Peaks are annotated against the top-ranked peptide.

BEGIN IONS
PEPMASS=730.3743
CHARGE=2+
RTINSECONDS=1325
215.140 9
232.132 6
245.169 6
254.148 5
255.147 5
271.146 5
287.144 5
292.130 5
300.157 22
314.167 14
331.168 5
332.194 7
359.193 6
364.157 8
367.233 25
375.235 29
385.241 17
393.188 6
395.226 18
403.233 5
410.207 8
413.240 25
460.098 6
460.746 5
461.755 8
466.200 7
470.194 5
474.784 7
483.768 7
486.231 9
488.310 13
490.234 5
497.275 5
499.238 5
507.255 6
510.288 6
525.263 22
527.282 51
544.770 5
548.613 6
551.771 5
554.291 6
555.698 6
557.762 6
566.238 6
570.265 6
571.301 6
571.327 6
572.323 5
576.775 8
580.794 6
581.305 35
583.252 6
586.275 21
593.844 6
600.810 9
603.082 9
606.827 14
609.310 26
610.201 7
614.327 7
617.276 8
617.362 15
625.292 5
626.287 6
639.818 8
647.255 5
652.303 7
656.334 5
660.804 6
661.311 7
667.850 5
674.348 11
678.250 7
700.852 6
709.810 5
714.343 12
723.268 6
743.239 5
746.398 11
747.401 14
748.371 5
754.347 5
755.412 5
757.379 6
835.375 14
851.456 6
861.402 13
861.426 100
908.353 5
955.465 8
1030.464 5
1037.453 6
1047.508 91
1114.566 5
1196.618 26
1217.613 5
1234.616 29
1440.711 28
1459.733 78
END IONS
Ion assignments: [(375.235, "y3"), (488.310, "y4"), (617.362, "y5"), (746.398, "y6"), (861.426, "y7"), (1047.508, "y8"), (580.794, "y9^2+"), (1217.613, "y10"), (609.310, "y10^2+"), (300.157, "b3"), (413.240, "b4"), (714.343, "b6"), (1030.464, "y8-NH3"), (600.810, "y10-NH3^2+"), (395.226, "b4-H2O"), (581.305, "b5-H2O"), (215.140, "a2"), (385.241, "a4"), (1459.733, "precursor")]
Candidate: ELGLWDEEISIR
Probability correct: 99%
Modified residues: none
Monoisotopic mass: 1458.7355 Da
Intensity explained: 43%
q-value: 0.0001
Species: Akkermansia muciniphila

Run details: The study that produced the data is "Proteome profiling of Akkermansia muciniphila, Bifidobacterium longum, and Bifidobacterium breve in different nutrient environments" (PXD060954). The material is from Akkermansia muciniphila ATCC BAA-835. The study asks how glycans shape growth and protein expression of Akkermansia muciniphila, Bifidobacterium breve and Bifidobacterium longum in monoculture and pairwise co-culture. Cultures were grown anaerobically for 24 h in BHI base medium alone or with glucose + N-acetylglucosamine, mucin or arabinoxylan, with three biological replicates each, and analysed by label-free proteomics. Experimental condition: strain: ATCC BAA-835; treatment: monoculture; medium: BHI base medium; material: cell pellet; time: 24 h. Cleavage enzyme: trypsin. Which instrument? timsTOF Pro.